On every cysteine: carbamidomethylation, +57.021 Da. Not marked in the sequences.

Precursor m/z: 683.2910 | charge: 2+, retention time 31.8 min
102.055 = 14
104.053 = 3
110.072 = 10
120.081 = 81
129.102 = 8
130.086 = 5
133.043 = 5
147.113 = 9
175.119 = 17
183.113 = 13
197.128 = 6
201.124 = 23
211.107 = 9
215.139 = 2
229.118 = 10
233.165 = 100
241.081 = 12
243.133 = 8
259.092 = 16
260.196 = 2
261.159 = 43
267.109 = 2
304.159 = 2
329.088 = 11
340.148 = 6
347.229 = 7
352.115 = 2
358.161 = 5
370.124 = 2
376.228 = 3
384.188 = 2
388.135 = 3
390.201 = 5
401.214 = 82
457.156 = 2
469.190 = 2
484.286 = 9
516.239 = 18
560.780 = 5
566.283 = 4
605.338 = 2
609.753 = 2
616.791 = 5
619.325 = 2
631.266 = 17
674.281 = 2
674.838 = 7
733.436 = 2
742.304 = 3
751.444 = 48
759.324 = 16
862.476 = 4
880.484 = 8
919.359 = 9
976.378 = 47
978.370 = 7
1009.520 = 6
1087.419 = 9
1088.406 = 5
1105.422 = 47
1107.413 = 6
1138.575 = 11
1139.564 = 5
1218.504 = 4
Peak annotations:
mz,ion
175.119,y1
304.159,y2
401.214,y3
516.239,y4
631.266,y5
759.324,y6
919.359,y7
976.378,y8
1105.422,y9
1218.504,y10
609.753,y10²⁺
261.159,b2
390.201,b3
384.188,y3-NH3
742.304,y6-NH3
1087.419,y9-H2O
1088.406,y9-NH3
233.165,a2
674.281,p-H2O²⁺
215.139,internal LE-CO
243.133,internal LE
457.156,internal DDPE
102.055,imm. E
120.081,imm. F
133.043,imm. C(cam)
Potential peptides:
- FLEGCQDDPER [secure, 99%]
Monoisotopic mass: 1364.5667 Da
Mass error: +0.6 ppm
From protein: Myb-binding protein 1A (MYBBP1A, Q9BQG0)
Position in protein: 359-369
Species: Homo sapiens

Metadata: Sample organism: Homo sapiens. The sample: material: peripheral blood mononuclear cell nuclear extract; treatment: none (nuclear proteome); extract: nuclear extract, FASP digest; method: label-free, SAX fractionation; fraction: SAX pH 4. Spectra were acquired by HCD fragmentation.